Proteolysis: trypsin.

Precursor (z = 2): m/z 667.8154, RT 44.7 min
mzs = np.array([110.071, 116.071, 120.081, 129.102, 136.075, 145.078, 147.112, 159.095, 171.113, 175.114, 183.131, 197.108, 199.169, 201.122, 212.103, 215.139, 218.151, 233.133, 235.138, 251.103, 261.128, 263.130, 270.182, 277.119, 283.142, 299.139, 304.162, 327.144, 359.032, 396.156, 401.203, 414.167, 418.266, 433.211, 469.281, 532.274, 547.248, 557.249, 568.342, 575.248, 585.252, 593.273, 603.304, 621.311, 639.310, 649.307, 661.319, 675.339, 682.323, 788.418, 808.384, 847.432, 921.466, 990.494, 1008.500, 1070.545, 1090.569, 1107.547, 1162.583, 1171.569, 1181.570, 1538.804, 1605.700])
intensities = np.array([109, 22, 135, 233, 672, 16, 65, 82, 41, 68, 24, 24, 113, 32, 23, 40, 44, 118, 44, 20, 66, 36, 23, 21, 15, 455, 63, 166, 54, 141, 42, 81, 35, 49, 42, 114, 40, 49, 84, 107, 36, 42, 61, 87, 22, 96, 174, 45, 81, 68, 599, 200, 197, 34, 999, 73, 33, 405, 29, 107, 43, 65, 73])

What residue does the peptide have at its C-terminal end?
Arginine, i.e. R.

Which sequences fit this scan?
1. YYSIFEVEER, almost certain, 99%

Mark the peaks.
304.162 is y2, 433.211 is y3, 532.274 is y4, 661.319 is y5, 808.384 is y6, 921.466 is y7, 1008.500 is y8, 1171.569 is y9, 414.167 is b3, 990.494 is y8-H2O, 396.156 is b3-H2O, 299.139 is a2, 201.122 is int(SI), 251.103 is int(YS), 277.119 is int(FE), 120.081 is F immonium, 136.075 is Y immonium

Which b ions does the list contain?
b3.